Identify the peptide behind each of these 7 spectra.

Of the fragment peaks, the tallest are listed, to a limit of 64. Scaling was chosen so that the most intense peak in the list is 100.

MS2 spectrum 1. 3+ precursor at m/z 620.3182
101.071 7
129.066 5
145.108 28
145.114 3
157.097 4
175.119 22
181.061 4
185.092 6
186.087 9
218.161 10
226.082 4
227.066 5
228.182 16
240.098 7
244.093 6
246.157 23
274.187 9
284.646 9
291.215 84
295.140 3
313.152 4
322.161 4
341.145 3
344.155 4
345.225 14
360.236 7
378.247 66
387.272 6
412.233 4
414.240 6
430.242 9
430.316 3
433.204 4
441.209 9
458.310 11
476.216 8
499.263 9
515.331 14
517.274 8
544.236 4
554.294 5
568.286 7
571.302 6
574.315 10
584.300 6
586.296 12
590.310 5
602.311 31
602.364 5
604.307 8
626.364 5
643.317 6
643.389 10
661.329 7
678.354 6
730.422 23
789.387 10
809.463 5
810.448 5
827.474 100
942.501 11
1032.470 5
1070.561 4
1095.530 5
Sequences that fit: {"[iTRAQ4plex]-TPSSSGQQDPSQQIVR": "secure, 99%"}
Error: +1.4 ppm
Matched intensity: 56%
Bond coverage: 14 of 15
Peak identities:
101.071 7 Imm-Q
129.066 5 unassigned
145.108 28 tag ion
145.114 3 unassigned
157.097 4 int(PS-CO)
175.119 22 y1
181.061 4 unassigned
185.092 6 int(PS)
186.087 9 int(GQ)
218.161 10 a1
226.082 4 unassigned
227.066 5 unassigned
228.182 16 unassigned
240.098 7 unassigned
244.093 6 int(QD)
246.157 23 b1
274.187 9 y2
284.646 9 unassigned
291.215 84 unassigned
295.140 3 int(PSQ-H2O)
313.152 4 int(PSQ)
322.161 4 unassigned
341.145 3 int(QDP)
344.155 4 int(SQQ)
345.225 14 unassigned
360.236 7 unassigned
378.247 66 unassigned
387.272 6 y3
412.233 4 b3-H2O
414.240 6 y7++
430.242 9 b3
430.316 3 unassigned
433.204 4 unassigned
441.209 9 int(PSQQ)
458.310 11 unassigned
476.216 8 unassigned
499.263 9 b4-H2O
515.331 14 y4
517.274 8 b4
544.236 4 int(PSSSGQ)
554.294 5 int(PSQQI)
568.286 7 unassigned
571.302 6 unassigned
574.315 10 unassigned
584.300 6 unassigned
586.296 12 b5-H2O
590.310 5 unassigned
602.311 31 unassigned
602.364 5 unassigned
604.307 8 b5
626.364 5 y5-NH3
643.317 6 b6-H2O
643.389 10 y5
661.329 7 b6
678.354 6 unassigned
730.422 23 y6
789.387 10 b7
809.463 5 y7-H2O
810.448 5 y7-NH3
827.474 100 y7
942.501 11 y8
1032.470 5 b9
1070.561 4 y9
1095.530 5 unassigned

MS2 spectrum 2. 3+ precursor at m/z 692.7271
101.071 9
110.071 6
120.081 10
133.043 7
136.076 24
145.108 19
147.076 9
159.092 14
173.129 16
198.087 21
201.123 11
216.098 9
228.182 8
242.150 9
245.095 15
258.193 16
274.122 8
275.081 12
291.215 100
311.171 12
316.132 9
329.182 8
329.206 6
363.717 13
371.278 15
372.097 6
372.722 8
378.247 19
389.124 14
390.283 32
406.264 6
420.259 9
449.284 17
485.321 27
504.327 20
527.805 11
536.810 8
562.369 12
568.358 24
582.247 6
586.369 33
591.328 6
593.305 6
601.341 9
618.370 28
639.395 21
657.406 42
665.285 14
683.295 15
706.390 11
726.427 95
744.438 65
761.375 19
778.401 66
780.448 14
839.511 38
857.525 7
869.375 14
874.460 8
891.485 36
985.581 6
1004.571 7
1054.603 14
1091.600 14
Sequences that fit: {"[iTRAQ4plex]-IINTASIQSLIC[Carbamidomethyl]NNVK[iTRAQ4plex]": "secure, 99%"}
Error: -2.8 ppm
Matched intensity: 75%
Bond coverage: 15 of 15
Peak identities:
101.071 9 Imm-Q
110.071 6 unassigned
120.081 10 unassigned
133.043 7 Imm-C(cam)
136.076 24 unassigned
145.108 19 tag ion
147.076 9 unassigned
159.092 14 unassigned
173.129 16 int(SI-CO)
198.087 21 int(NT-H2O)
201.123 11 int(SI)
216.098 9 int(NT)
228.182 8 unassigned
242.150 9 int(IQ)
245.095 15 unassigned
258.193 16 b1
274.122 8 int(IC[Carbamidomethyl])
275.081 12 int(C[Carbamidomethyl]N)
291.215 100 y1
311.171 12 int(INT-H2O)
316.132 9 unassigned
329.182 8 int(INT)
329.206 6 unassigned
363.717 13 unassigned
371.278 15 b2
372.097 6 unassigned
372.722 8 unassigned
378.247 19 unassigned
389.124 14 int(C[Carbamidomethyl]NN)
390.283 32 y2
406.264 6 unassigned
420.259 9 unassigned
449.284 17 unassigned
485.321 27 b3
504.327 20 y3
527.805 11 unassigned
536.810 8 unassigned
562.369 12 unassigned
568.358 24 b4-H2O
582.247 6 unassigned
586.369 33 b4
591.328 6 unassigned
593.305 6 unassigned
601.341 9 y4-NH3
618.370 28 y4
639.395 21 b5-H2O
657.406 42 b5
665.285 14 unassigned
683.295 15 unassigned
706.390 11 unassigned
726.427 95 b6-H2O
744.438 65 b6
761.375 19 y5-NH3
778.401 66 y5
780.448 14 unassigned
839.511 38 b7-H2O
857.525 7 b7
869.375 14 unassigned
874.460 8 y6-NH3
891.485 36 y6
985.581 6 b8
1004.571 7 y7
1054.603 14 b9-H2O
1091.600 14 y8

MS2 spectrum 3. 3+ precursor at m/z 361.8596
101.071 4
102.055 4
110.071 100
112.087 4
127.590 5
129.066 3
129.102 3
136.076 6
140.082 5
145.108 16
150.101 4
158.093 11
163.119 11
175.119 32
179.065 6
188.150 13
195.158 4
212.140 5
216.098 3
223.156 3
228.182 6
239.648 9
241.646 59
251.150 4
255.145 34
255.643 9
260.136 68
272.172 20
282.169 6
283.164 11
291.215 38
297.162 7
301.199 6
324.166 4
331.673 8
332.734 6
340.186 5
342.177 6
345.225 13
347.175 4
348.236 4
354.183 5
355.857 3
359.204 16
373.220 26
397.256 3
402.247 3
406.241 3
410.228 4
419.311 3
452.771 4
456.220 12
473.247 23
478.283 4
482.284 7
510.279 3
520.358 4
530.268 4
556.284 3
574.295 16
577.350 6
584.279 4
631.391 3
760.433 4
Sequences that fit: {"[iTRAQ4plex]-DLHTNSPR": "secure, 99%"}
Error: -1.9 ppm
Matched intensity: 61%
Bond coverage: 7 of 7
Peak identities:
101.071 4 unassigned
102.055 4 unassigned
110.071 100 Imm-H
112.087 4 Imm-R-NH3
127.590 5 unassigned
129.066 3 unassigned
129.102 3 unassigned
136.076 6 unassigned
140.082 5 unassigned
145.108 16 tag ion
150.101 4 unassigned
158.093 11 y1-NH3
163.119 11 unassigned
175.119 32 y1
179.065 6 unassigned
188.150 13 unassigned
195.158 4 unassigned
212.140 5 unassigned
216.098 3 int(TN)
223.156 3 int(LH-CO)
228.182 6 unassigned
239.648 9 unassigned
241.646 59 unassigned
251.150 4 int(LH)
255.145 34 y2-NH3
255.643 9 b3++
260.136 68 b1
272.172 20 y2
282.169 6 unassigned
283.164 11 unassigned
291.215 38 unassigned
297.162 7 b4-H2O++
301.199 6 unassigned
324.166 4 unassigned
331.673 8 unassigned
332.734 6 unassigned
340.186 5 unassigned
342.177 6 y3-NH3
345.225 13 a2
347.175 4 y6-H2O++
348.236 4 unassigned
354.183 5 b5-H2O++
355.857 3 precursor-H2O+++
359.204 16 y3
373.220 26 b2
397.256 3 unassigned
402.247 3 unassigned
406.241 3 unassigned
410.228 4 unassigned
419.311 3 unassigned
452.771 4 unassigned
456.220 12 y4-NH3
473.247 23 y4
478.283 4 unassigned
482.284 7 a3
510.279 3 b3
520.358 4 unassigned
530.268 4 unassigned
556.284 3 y5-H2O
574.295 16 y5
577.350 6 unassigned
584.279 4 unassigned
631.391 3 unassigned
760.433 4 unassigned

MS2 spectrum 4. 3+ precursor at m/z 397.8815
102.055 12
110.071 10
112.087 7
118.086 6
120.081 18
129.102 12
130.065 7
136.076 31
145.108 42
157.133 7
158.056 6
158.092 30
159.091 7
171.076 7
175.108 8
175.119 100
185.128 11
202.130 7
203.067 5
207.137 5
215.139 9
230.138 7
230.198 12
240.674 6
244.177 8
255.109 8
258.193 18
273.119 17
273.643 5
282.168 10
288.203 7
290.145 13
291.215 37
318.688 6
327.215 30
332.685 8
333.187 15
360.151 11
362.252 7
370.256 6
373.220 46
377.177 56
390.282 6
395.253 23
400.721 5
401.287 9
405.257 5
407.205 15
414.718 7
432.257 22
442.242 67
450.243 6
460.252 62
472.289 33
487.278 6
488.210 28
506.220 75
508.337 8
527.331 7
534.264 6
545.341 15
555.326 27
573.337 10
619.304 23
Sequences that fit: {"[iTRAQ4plex]-IDSLLESDR": "secure, 99%"}
Error: -3.2 ppm
Matched intensity: 61%
Bond coverage: 8 of 8
Peak identities:
102.055 12 Imm-E
110.071 10 unassigned
112.087 7 Imm-R-NH3
118.086 6 unassigned
120.081 18 unassigned
129.102 12 unassigned
130.065 7 unassigned
136.076 31 unassigned
145.108 42 tag ion
157.133 7 unassigned
158.056 6 unassigned
158.092 30 y1-NH3
159.091 7 unassigned
171.076 7 unassigned
175.108 8 unassigned
175.119 100 y1
185.128 11 unassigned
202.130 7 unassigned
203.067 5 int(DS)
207.137 5 unassigned
215.139 9 unassigned
230.138 7 unassigned
230.198 12 a1
240.674 6 unassigned
244.177 8 unassigned
255.109 8 unassigned
258.193 18 b1
273.119 17 y2-NH3
273.643 5 unassigned
282.168 10 unassigned
288.203 7 unassigned
290.145 13 y2
291.215 37 unassigned
318.688 6 unassigned
327.215 30 unassigned
332.685 8 unassigned
333.187 15 unassigned
360.151 11 y3-NH3
362.252 7 unassigned
370.256 6 unassigned
373.220 46 b2
377.177 56 y3
390.282 6 unassigned
395.253 23 unassigned
400.721 5 unassigned
401.287 9 unassigned
405.257 5 unassigned
407.205 15 unassigned
414.718 7 unassigned
432.257 22 a3
442.242 67 b3-H2O
450.243 6 unassigned
460.252 62 b3
472.289 33 unassigned
487.278 6 unassigned
488.210 28 y4-H2O
506.220 75 y4
508.337 8 unassigned
527.331 7 unassigned
534.264 6 unassigned
545.341 15 a4
555.326 27 b4-H2O
573.337 10 b4
619.304 23 y5

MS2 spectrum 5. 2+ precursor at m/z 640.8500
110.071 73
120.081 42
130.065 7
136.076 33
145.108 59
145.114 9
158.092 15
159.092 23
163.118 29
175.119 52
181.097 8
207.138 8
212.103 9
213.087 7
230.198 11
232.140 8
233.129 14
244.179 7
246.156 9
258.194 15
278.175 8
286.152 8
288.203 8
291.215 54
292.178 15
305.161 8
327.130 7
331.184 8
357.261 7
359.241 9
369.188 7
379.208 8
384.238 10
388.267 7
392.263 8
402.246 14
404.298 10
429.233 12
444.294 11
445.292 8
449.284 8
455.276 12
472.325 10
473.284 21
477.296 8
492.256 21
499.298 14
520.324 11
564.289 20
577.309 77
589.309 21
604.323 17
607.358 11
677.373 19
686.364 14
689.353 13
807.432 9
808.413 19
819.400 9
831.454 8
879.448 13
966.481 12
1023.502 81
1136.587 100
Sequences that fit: {"[iTRAQ4plex]-LGSAMIGGFAGR": "secure, 99%"}
Error: +2.0 ppm
Matched intensity: 38%
Bond coverage: 9 of 11
Peak identities:
110.071 73 unassigned
120.081 42 Imm-F
130.065 7 unassigned
136.076 33 unassigned
145.108 59 tag ion
145.114 9 unassigned
158.092 15 y1-NH3
159.092 23 unassigned
163.118 29 unassigned
175.119 52 y1
181.097 8 unassigned
207.138 8 unassigned
212.103 9 unassigned
213.087 7 unassigned
230.198 11 a1
232.140 8 y2
233.129 14 unassigned
244.179 7 unassigned
246.156 9 unassigned
258.194 15 b1
278.175 8 unassigned
286.152 8 y3-NH3
288.203 8 unassigned
291.215 54 unassigned
292.178 15 unassigned
305.161 8 unassigned
327.130 7 unassigned
331.184 8 unassigned
357.261 7 unassigned
359.241 9 unassigned
369.188 7 unassigned
379.208 8 unassigned
384.238 10 b3-H2O
388.267 7 unassigned
392.263 8 unassigned
402.246 14 b3
404.298 10 unassigned
429.233 12 unassigned
444.294 11 unassigned
445.292 8 a4
449.284 8 unassigned
455.276 12 b4-H2O
472.325 10 unassigned
473.284 21 b4
477.296 8 unassigned
492.256 21 unassigned
499.298 14 unassigned
520.324 11 unassigned
564.289 20 y6
577.309 77 unassigned
589.309 21 unassigned
604.323 17 b5
607.358 11 unassigned
677.373 19 y7
686.364 14 unassigned
689.353 13 unassigned
807.432 9 unassigned
808.413 19 y8
819.400 9 unassigned
831.454 8 b8
879.448 13 y9
966.481 12 y10
1023.502 81 y11
1136.587 100 unassigned

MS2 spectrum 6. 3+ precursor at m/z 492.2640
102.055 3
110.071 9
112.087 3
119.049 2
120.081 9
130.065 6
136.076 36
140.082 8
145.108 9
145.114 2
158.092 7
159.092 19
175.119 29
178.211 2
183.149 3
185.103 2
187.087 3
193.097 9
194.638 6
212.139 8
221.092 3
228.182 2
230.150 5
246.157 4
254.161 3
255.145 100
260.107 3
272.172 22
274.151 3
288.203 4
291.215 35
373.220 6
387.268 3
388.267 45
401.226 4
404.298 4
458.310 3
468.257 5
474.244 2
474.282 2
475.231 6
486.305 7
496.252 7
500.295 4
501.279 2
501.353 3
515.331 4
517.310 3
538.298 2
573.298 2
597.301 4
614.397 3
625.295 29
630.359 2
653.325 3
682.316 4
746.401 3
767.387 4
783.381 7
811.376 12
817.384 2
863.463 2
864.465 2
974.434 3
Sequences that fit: {"[iTRAQ4plex]-TSYEWYIPK[iTRAQ4plex]": "secure, 99%"}
Error: -3.1 ppm
Matched intensity: 41%
Bond coverage: 7 of 8
Peak identities:
102.055 3 Imm-E
110.071 9 unassigned
112.087 3 unassigned
119.049 2 unassigned
120.081 9 unassigned
130.065 6 unassigned
136.076 36 Imm-Y
140.082 8 unassigned
145.108 9 tag ion
145.114 2 unassigned
158.092 7 unassigned
159.092 19 Imm-W
175.119 29 unassigned
178.211 2 unassigned
183.149 3 unassigned
185.103 2 unassigned
187.087 3 unassigned
193.097 9 unassigned
194.638 6 y2++
212.139 8 unassigned
221.092 3 unassigned
228.182 2 unassigned
230.150 5 unassigned
246.157 4 b1
254.161 3 unassigned
255.145 100 unassigned
260.107 3 unassigned
272.172 22 unassigned
274.151 3 unassigned
288.203 4 unassigned
291.215 35 y1
373.220 6 unassigned
387.268 3 unassigned
388.267 45 y2
401.226 4 unassigned
404.298 4 unassigned
458.310 3 unassigned
468.257 5 a3
474.244 2 unassigned
474.282 2 unassigned
475.231 6 unassigned
486.305 7 unassigned
496.252 7 b3
500.295 4 unassigned
501.279 2 unassigned
501.353 3 y3
515.331 4 unassigned
517.310 3 unassigned
538.298 2 unassigned
573.298 2 unassigned
597.301 4 a4
614.397 3 unassigned
625.295 29 b4
630.359 2 unassigned
653.325 3 unassigned
682.316 4 unassigned
746.401 3 unassigned
767.387 4 unassigned
783.381 7 a5
811.376 12 b5
817.384 2 unassigned
863.463 2 unassigned
864.465 2 unassigned
974.434 3 b6

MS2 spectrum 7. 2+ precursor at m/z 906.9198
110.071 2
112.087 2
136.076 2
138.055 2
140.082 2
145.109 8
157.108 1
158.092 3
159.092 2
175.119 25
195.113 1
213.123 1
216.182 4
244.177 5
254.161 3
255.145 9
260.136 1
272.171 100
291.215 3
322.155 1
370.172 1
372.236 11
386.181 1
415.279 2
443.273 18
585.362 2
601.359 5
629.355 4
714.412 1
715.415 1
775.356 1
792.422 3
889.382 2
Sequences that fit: {"[iTRAQ4plex]-VQAWYMDESTADPR": "secure, 99%"}
Error: -1.1 ppm
Matched intensity: 91%
Bond coverage: 8 of 13
Peak identities:
110.071 2 unassigned
112.087 2 Imm-R-NH3
136.076 2 Imm-Y
138.055 2 unassigned
140.082 2 unassigned
145.109 8 tag ion
157.108 1 y1-H2O
158.092 3 y1-NH3
159.092 2 Imm-W
175.119 25 y1
195.113 1 unassigned
213.123 1 unassigned
216.182 4 a1
244.177 5 b1
254.161 3 y2-H2O
255.145 9 y2-NH3
260.136 1 unassigned
272.171 100 y2
291.215 3 unassigned
322.155 1 unassigned
370.172 1 y3-NH3
372.236 11 b2
386.181 1 int(QAW)
415.279 2 a3
443.273 18 b3
585.362 2 unassigned
601.359 5 a4
629.355 4 b4
714.412 1 unassigned
715.415 1 unassigned
775.356 1 y7
792.422 3 b5
889.382 2 unassigned

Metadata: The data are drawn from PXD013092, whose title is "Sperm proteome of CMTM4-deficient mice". This one is from Mus musculus. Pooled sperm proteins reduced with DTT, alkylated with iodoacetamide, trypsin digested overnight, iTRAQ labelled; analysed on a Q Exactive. Experimental condition: material: sperm; itraq mix: Cmtm4 knockout and wild type. Proteins were cut into peptides with trypsin. Acquired on Q Exactive.